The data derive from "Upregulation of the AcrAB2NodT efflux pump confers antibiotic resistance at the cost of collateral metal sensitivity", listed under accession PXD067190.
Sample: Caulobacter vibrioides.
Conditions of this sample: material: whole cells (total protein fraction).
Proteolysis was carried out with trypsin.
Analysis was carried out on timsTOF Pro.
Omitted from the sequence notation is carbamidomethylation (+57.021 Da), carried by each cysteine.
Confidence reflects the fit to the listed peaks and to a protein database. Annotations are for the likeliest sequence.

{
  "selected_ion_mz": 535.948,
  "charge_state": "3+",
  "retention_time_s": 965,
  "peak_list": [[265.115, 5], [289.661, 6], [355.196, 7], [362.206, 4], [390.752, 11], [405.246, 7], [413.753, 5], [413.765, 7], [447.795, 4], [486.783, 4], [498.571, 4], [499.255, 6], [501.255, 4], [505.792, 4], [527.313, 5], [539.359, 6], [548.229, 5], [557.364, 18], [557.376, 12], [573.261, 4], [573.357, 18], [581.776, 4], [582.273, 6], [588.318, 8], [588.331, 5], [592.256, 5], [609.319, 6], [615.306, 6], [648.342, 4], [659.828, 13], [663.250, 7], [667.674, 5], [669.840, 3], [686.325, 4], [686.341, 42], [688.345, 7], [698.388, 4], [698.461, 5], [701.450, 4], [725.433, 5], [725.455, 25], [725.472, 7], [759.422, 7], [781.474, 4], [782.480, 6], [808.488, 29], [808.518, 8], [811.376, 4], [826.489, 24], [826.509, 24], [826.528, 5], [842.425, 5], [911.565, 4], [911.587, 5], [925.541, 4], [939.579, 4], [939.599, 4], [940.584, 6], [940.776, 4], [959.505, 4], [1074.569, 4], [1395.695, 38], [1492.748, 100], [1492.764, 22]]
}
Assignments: 573.357 is y5, 701.450 is y6 +K, 1074.569 is y9 +EDE, 588.318 is y10^2+ +T, 669.840 is y11^2+ +Y, 1395.695 is y12 +G, 1492.748 is y13 +P, 686.341 is b12-NH3^2+, 548.229 is int. PGYTE
Putative peptide: IPGYTEDEKLEIAK
ID confidence: 99%
Modifications: none
Calculated monoisotopic mass: 1604.8298 Da
Backbone bonds with an ion: 7 of 13
Protein: Lon protease (lon, P0CAW0)
Precursor neutral mass: 1604.822 Da
Order not shown by the fragments: E6-E8, L10-K14